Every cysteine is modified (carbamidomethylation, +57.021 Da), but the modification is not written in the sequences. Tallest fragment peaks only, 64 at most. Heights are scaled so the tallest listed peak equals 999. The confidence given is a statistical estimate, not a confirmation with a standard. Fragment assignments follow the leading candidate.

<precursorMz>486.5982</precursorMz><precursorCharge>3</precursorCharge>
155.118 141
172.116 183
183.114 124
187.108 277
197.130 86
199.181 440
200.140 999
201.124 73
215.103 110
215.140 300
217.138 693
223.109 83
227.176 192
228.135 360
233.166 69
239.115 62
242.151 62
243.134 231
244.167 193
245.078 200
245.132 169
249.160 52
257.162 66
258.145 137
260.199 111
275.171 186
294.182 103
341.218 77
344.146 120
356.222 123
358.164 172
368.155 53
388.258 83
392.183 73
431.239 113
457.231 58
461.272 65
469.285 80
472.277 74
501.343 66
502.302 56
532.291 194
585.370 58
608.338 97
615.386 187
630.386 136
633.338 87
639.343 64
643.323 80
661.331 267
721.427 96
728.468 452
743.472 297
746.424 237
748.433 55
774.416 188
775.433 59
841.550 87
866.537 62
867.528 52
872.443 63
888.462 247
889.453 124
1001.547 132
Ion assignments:
- 215.140: a_2
- 243.134: b_2
- 294.182: y_2
- 341.218: internal-LNI
- 344.146: internal-EDV
- 358.164: b_3
- 368.155: internal-ETH
- 431.239: y_3
- 457.231: b_4
- 532.291: y_4
- 643.323: y_5-H2O
- 661.331: y_5
- 774.416: y_6
- 888.462: y_7
- 1001.547: y_8
Matches:
* IEDVLNIETHFK (0.90)
Molecular formula: C66H104N16O21
Error: +11.4 ppm
Share of listed intensity explained: 23%
Backbone bonds with an ion: 9 of 11
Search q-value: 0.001
Observed mass: 1456.773 Da

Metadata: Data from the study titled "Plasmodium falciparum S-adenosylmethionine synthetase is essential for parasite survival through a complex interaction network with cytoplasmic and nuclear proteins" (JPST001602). Sample conditions: organism: Plasmodium falciparum; strain: NF54; extract: streptavidin pull-down of biotinylated proteins; method: nanoLC-MS/MS Orbitrap Exploris 480 DDA positive mode. The digest was prepared with trypsin. Method used for fragmentation: HCD.